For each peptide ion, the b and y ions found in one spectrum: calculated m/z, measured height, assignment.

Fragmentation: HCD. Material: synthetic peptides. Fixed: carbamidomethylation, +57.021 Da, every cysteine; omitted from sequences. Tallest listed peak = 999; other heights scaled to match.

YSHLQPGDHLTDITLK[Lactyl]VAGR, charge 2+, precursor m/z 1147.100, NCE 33
175.119[97] [y1]
232.140[39] [y2]
303.178[84] [y3]
388.162[892] [b3]
402.246[67] [y4]
501.246[371] [b4]
602.362[114] [y5]
629.304[322] [b5]
715.446[66] [y6]
816.494[117] [y7]
832.952[122] [y15²⁺]
898.405[28] [b8]
929.578[407] [y8]
1022.053[42] [y18²⁺]
1035.464[31] [b9]
1044.605[102] [y9]
1065.569[24] [y19²⁺]
1145.652[259] [y10]
1258.737[186] [y11]
1364.623[40] [b12]
1395.795[463] [y12]
1510.822[52] [y13]
1567.844[92] [y14]
1664.897[999] [y15]
1792.955[65] [y16]
1906.039[39] [y17]

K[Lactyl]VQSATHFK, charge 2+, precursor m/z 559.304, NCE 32
147.113[165] [y1]
258.145[5] [b4²⁺]
266.648[4] [y4²⁺]
294.181[268] [y2]
300.192[564] [b2]
302.166[9] [y5²⁺]
409.711[30] [y7²⁺]
412.717[67] [b7²⁺]
428.250[187] [b3]
431.240[242] [y3]
459.246[19] [y8²⁺]
486.251[11] [b8²⁺]
515.282[35] [b4]
532.288[159] [y4]
586.320[14] [b5]
603.325[179] [y5]
687.367[20] [b6]
690.357[550] [y6]
818.416[999] [y7]
824.426[43] [b7]
917.484[305] [y8]
971.495[21] [b8]

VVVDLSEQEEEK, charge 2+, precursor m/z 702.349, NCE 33
147.113[94] [y1]
199.144[986] [b2]
276.155[71] [y2]
298.213[45] [b3]
405.198[78] [y3]
413.239[117] [b4]
534.241[144] [y4]
662.299[158] [y5]
791.342[183] [y6]
878.374[682] [y7]
991.458[463] [y8]
1106.485[717] [y9]
1205.553[999] [y10]
1304.622[74] [y11]

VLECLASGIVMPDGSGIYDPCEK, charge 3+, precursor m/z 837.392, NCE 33
147.113[68] [y1]
213.160[56] [b2]
276.155[51] [y2]
342.202[24] [b3]
436.186[52] [y3]
502.233[53] [b4]
533.239[999] [y4]
615.317[31] [b5]
648.266[108] [y5]
669.288[129] [y12²⁺]
686.354[60] [b6]
734.808[26] [y13²⁺]
773.386[21] [b7]
811.329[259] [y6]
830.408[161] [b8]
924.413[63] [y7]
943.492[165] [b9]
981.435[128] [y8]
1042.560[64] [b10]
1068.467[38] [y9]
1125.488[146] [y10]
1240.515[88] [y11]
1337.568[293] [y12]
1468.608[30] [y13]